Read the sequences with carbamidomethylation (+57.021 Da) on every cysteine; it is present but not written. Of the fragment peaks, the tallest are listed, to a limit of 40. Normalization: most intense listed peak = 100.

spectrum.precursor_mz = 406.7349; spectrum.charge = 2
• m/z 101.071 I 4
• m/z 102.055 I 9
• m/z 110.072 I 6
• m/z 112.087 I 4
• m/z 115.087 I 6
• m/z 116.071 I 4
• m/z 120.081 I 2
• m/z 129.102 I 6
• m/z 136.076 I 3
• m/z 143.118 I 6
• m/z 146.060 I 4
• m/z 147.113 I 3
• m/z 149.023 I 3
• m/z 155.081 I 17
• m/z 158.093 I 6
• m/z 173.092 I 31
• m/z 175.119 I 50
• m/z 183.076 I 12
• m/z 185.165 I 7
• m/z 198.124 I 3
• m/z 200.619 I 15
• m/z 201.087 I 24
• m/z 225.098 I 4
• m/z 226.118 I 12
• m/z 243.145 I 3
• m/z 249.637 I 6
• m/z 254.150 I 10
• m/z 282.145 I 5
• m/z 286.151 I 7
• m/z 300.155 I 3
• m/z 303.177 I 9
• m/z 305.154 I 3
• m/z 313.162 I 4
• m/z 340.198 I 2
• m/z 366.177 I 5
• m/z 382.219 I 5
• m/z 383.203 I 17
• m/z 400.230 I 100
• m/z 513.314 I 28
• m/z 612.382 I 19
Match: EAVLPQR
Match probability: 0.99
Could also be: nothing close
Chemical formula: C35H61N11O11
Calculated mass: 811.4552 Da
Share of listed intensity explained: 74%
Bond coverage: 5 of 6
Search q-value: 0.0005
Protein's organism: Rattus norvegicus
Fragment annotation: 400.23 y3, 175.12 y1, 173.09 a2, 513.31 y4, 201.09 b2, 612.38 y5, 383.20 y3-17, 183.08 b2-18, 226.12 PQ internal, 102.06 a1, 303.18 y2, 286.15 y2-17, 158.09 y1-17, 382.22 y3-18, 282.15 b3-18, 112.09 immonium R-17, 101.07 immonium Q, 300.16 b3, 198.12 PQ-28 internal

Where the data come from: The sample under study is from Rattus norvegicus. Sample details: method: nanoLC-MS/MS, data-dependent acquisition, label-free. Cleaved with trypsin.